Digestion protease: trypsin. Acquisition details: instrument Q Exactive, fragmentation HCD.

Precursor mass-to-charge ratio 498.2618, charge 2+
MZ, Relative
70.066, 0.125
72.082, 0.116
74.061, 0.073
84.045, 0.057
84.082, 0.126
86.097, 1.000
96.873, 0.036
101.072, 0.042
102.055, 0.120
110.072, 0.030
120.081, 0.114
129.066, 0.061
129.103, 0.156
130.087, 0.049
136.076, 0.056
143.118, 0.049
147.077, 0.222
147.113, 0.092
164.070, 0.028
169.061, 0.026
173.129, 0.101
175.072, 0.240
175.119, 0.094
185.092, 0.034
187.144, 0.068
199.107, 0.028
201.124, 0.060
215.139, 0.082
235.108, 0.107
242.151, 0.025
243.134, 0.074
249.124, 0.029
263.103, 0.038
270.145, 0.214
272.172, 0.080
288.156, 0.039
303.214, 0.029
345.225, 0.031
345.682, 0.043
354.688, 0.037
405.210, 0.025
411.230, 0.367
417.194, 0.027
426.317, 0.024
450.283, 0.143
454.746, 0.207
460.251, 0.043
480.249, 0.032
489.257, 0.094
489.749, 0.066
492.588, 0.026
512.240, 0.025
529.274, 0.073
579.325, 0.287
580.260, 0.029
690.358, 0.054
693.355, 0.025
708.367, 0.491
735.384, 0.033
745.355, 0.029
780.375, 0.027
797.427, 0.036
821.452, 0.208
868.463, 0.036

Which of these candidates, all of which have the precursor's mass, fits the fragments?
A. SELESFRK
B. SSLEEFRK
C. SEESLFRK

B, namely SSLEEFRK. Matched b and y ion counts: 4 for A, 12 for B and 4 for C.

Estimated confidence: very strong, 99%
Explained peaks:
immonium E-H2O	84.045
immonium K-NH3	84.082
immonium L/I	86.097
immonium E	102.055
immonium F	120.081
y1-H2O	129.103
y1-NH3	130.087
a2	147.077
y1	147.113
internal SL-CO	173.129
b2	175.072
internal SL	201.124
internal LE-CO	215.139
internal LE	243.134
b3-H2O	270.145
b3	288.156
y2	303.214
y5-H2O++	345.682
y5++	354.688
y6++	411.230
b4	417.194
y3	450.283
y7++	454.746
parent-H2O++	489.257
parent-NH3++	489.749
y4	579.325
y5-H2O	690.358
y5	708.367
y6	821.452